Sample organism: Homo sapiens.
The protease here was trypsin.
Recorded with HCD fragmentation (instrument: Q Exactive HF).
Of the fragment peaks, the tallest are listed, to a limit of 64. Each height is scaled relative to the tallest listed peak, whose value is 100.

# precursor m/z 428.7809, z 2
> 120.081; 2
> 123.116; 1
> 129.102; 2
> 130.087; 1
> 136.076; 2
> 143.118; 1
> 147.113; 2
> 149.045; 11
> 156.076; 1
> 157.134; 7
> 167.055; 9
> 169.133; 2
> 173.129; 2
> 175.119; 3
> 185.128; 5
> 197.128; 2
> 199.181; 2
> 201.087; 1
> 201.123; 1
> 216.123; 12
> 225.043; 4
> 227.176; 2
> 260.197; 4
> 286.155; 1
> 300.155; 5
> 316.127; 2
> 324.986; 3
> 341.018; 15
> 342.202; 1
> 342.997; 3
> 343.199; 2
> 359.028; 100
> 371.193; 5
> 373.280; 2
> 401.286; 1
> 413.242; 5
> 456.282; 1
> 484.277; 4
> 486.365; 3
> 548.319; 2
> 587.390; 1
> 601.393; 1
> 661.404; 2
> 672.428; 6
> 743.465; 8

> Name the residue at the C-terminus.
Lysine, K.

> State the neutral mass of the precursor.
First m/z − 1.00728, then × 2: 855.547 Da.

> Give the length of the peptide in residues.
It contains 8 residues.

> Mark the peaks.
| m/z | ion |
|---|---|
| 147.113 | y(1) +K |
| 260.197 | y(2) +I |
| 373.280 | y(3) +L |
| 486.365 | y(4) +I |
| 601.393 | y(5) +D |
| 672.428 | y(6) +A |
| 743.465 | y(7) +A |
| 185.128 | b(2) +IA |
| 371.193 | b(4) +AD |
| 484.277 | b(5) +I |
| 129.102 | y(1)-18 |
| 130.087 | y(1)-17 |
| 157.134 | a(2) |
| 343.199 | a(4) |
| 456.282 | a(5) |

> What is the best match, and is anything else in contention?
IAADILIK (very high)

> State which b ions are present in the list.
b2, b4 and b5.

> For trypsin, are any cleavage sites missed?
No site was missed.